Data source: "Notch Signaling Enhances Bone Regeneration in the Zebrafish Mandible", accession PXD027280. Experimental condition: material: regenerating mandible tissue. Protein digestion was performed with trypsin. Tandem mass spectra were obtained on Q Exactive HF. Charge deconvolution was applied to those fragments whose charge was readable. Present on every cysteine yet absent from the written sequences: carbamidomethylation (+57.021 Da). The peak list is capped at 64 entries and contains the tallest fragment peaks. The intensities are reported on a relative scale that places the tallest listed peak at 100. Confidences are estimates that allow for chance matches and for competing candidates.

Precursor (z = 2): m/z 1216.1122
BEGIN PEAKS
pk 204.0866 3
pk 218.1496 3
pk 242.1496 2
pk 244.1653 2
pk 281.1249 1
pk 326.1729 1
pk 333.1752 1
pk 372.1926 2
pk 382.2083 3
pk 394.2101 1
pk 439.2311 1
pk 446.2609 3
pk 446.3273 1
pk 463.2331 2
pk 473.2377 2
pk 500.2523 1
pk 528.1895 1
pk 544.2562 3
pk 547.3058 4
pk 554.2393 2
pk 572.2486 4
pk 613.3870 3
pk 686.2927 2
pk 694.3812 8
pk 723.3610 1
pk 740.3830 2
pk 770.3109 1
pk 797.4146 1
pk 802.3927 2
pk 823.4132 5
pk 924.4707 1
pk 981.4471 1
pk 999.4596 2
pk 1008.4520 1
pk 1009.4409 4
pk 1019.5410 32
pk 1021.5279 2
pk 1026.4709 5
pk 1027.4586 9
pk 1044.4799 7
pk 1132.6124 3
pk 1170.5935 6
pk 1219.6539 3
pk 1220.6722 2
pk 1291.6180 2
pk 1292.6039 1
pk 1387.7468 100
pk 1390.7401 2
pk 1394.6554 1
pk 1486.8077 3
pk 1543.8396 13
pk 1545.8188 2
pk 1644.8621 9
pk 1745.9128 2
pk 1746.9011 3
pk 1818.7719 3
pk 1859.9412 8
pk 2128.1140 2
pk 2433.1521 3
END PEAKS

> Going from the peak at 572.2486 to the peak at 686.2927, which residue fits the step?
The step is 114.0441; asparagine (N) has residue mass 114.0429 and matches it.

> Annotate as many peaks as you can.
1387.75 y13
1019.54 y9
1543.84 y15
1644.86 y16
1027.46 b11-17
694.38 y6
1859.94 y18
1044.48 b11
823.41 y7
1026.47 b11-18
547.31 y5
572.25 b6
218.15 y2
1132.61 y10
1219.65 y11
544.26 a6
1486.81 y14
446.26 y4
382.21 internal PGLN
554.24 b6-18
1745.91 y17
473.24 internal PVEF
686.29 b7
770.31 b8-17
1394.66 b15-18
333.18 y3
326.17 internal PVE

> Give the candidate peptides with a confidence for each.
#1 CSGPGLNTTGVPASLPVEFTIDAK (secure, 99%)

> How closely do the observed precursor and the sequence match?
Against the calculated m/z of 1216.1123, the error is -0.1 ppm.

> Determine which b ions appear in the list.
b6, b7 and b11.

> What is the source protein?
Filamin-A isoform X1 (flna, A0A8M3AYA1), residues 1460 to 1483.